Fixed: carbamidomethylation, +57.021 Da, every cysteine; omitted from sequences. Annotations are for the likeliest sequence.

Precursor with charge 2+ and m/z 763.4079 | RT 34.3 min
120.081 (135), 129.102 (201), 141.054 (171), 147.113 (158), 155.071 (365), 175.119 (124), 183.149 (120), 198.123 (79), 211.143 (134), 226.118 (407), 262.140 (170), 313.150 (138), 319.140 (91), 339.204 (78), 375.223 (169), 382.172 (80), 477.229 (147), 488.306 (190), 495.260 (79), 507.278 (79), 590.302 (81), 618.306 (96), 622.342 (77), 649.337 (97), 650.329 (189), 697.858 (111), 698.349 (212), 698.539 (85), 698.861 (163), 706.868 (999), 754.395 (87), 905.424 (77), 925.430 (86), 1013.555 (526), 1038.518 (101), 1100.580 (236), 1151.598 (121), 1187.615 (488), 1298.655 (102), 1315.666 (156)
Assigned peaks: 147.113 y1 +K, 262.140 y2 +D, 375.223 y3 +L, 488.306 y4 +L, 1013.555 y9, 507.278 y9²⁺, 1100.580 y10 +S, 1187.615 y11 +S, 1315.666 y12 +Q, 706.868 y13²⁺ +P, 211.143 b2 +IP, 339.204 b3 +Q, 1038.518 b10, 1151.598 b11 +L, 129.102 y1-H2O, 1298.655 y12-NH3, 649.337 y12-H2O²⁺, 697.858 y13-H2O²⁺, 698.349 y13-NH3²⁺, 495.260 b5-H2O, 183.149 a2, 754.395 parent-H2O²⁺, 198.123 internal PQ-CO, 226.118 internal PQ, 313.150 internal PQS
Best candidate: IPQSSPEEAVLLDK
Match confidence: 99%
Close rivals: none in contention
Mods: none
Error: -1.5 ppm

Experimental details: Enzymatic digestion was performed using trypsin. Instrument: LTQ Orbitrap Elite, HCD.